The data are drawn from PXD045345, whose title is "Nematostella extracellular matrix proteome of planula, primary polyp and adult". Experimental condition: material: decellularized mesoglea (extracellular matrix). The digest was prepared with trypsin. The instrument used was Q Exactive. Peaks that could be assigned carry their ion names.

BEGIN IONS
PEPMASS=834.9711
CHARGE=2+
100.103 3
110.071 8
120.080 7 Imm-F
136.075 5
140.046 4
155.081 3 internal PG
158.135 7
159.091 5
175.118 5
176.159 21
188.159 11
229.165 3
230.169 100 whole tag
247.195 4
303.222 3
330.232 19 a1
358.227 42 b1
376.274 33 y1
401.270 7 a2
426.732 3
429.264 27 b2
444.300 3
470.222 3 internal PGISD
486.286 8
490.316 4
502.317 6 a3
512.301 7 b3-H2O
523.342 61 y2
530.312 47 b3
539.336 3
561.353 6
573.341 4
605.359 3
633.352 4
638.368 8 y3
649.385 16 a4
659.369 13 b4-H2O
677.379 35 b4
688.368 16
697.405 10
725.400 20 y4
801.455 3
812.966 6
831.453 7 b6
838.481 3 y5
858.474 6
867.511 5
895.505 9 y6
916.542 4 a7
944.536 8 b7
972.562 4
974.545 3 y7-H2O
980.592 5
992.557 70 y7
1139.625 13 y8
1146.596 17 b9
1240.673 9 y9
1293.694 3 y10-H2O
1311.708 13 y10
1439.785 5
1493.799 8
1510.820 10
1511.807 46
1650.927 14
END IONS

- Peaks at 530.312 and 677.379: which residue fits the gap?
  The step is 147.067; phenylalanine (F) has residue mass 147.068 and matches it.

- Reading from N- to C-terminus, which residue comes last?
  Lysine, K.

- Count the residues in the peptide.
  It has 11 residues.

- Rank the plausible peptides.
  [+229.1629]-QATFPGISDFK[+229.1629] [very high]

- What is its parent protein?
  Aminopeptidase P N-terminal domain-containing protein (NEMVEDRAFT_v1g142555, A7T220), residues 138 to 148.